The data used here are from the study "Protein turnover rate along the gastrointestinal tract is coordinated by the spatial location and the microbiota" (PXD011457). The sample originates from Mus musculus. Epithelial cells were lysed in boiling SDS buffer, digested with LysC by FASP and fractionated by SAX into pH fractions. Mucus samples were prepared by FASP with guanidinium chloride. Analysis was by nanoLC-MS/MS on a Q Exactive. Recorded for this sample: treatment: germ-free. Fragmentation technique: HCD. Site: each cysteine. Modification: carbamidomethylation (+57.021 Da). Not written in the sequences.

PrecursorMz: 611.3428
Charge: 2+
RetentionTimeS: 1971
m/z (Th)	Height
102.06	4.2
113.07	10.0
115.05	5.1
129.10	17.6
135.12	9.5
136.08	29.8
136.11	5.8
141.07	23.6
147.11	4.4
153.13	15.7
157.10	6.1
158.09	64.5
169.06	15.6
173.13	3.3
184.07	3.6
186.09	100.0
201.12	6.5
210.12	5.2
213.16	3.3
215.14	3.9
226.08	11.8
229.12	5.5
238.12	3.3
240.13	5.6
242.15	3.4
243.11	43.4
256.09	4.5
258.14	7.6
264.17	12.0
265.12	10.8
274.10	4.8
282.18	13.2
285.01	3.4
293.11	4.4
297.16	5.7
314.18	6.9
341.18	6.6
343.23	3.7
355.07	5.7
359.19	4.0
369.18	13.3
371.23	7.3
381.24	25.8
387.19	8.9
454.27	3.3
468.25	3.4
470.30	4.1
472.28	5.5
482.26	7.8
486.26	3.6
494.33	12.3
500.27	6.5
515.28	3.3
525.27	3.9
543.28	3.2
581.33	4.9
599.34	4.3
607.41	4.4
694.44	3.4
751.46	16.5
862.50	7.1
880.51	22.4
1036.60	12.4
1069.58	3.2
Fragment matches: b2 = 186.09; a2 = 158.09; b3 = 243.11; y3 = 381.24; y8 = 880.51; internal-GV-CO = 129.10; y7 = 751.46; y1 = 153.13; b2-NH3 = 169.06; y2 = 282.18; y10 = 1036.60; y4 = 494.33; y2-H2O = 264.17; b3-NH3 = 226.08; y1-H2O = 135.12; internal-EGSL = 387.19; internal-GSL = 258.14; internal-GSLI = 371.23; y8-H2O = 862.50; internal-SL = 201.12; internal-GV = 157.10; y1-NH3 = 136.11; internal-GSL-H2O = 240.13; internal-VE = 229.12; internal-EGS = 274.10; internal-EGS-H2O = 256.09; y5 = 607.41; immonium E = 102.06; y6 = 694.44; internal-SL-CO = 173.13; internal-IV = 213.16
Likeliest peptide: NAGVEGSLIVEK(+6)
ID confidence: very strong, 99%
Close rivals: -
Formula: C46[13C]6H90N14O19
Explained intensity: 69%
Bonds covered: 10 of 11
From protein: 60 kDa heat shock protein, mitochondrial (Hspd1, P63038)
Residues: 482-493
Observed mass: 1220.671 Da